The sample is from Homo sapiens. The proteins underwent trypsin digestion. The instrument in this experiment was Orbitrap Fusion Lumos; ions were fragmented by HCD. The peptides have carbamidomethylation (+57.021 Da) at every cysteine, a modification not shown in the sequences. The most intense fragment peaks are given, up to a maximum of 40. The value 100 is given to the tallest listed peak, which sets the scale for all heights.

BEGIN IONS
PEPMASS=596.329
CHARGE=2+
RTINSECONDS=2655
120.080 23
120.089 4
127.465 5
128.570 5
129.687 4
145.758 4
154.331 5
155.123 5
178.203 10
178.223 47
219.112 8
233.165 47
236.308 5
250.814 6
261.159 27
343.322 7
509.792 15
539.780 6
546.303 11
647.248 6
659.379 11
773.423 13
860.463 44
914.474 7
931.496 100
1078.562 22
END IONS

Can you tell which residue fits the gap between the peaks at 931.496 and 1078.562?
With a residue mass of 147.068, phenylalanine (F) matches the gap of 147.066.

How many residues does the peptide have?
A total of 9 residues.

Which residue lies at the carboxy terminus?
Residue: arginine (R).

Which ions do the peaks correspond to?
546.303 -> y3, 659.379 -> y4, 773.423 -> y5, 860.463 -> y6, 931.496 -> y7, 1078.562 -> y8, 539.780 -> y8²⁺, 261.159 -> b2, 914.474 -> y7-NH3, 233.165 -> a2, 219.112 -> FA internal, 120.080 -> immonium F

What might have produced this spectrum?
IFASNLK[+114.0429]ER
Probability correct: 99%
Other contenders: none